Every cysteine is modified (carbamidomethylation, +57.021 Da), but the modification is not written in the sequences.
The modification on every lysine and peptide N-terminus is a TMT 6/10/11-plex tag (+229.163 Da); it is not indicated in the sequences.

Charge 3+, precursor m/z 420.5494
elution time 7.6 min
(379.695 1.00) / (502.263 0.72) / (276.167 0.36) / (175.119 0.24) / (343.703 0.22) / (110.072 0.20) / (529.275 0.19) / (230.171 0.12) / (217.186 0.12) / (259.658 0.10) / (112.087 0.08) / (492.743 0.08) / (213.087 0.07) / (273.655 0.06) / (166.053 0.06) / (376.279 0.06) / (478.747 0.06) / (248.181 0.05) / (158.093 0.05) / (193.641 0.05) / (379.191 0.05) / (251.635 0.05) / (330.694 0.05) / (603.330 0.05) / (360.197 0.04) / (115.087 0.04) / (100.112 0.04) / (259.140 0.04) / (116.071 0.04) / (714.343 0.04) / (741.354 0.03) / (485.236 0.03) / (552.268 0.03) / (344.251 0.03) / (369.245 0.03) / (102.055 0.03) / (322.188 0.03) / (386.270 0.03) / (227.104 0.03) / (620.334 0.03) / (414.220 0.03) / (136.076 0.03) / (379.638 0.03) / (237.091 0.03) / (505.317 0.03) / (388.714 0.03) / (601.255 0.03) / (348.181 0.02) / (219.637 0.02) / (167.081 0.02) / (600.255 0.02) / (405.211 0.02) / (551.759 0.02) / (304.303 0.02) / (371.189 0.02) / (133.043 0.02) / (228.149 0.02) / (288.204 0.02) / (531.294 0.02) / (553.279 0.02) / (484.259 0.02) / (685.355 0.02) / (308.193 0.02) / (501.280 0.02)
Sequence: RCPDPETR
Confidence in the match: 98%
Formula: C48[13C]4H87N16[15N]O17S
Theoretical neutral mass: 1258.6291 Da
Matched intensity: 65%
Neutral mass: 1258.626 Da
Labelled peaks: 102.06 = immonium E; 112.09 = immonium R-NH3; 133.04 = immonium C(cam); 158.09 = y1-NH3+; 175.12 = y1+; 193.64 = b1++; 213.09 = internal PD; 227.10 = internal PE; 230.17 = whole tag; 251.64 = y4++; 259.14 = y2-NH3+; 273.66 = b2++; 276.17 = y2+; 379.70 = b4++; 386.27 = b1+; 405.21 = y3+; 485.24 = y4-NH3+; 492.74 = b6++; 502.26 = y4+; 529.28 = b2-NH3+; 714.34 = y6+; 741.35 = b4-NH3+

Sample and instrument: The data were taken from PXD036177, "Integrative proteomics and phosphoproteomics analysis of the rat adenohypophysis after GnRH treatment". The sample under study is from Rattus norvegicus. Sample conditions: material: adenohypophysis; multiplexed conditions: negative control and GnRH (gonadorelin) treated. The peptides come from proteins digested with trypsin. Spectra from Q Exactive HF, fragmentation method HCD.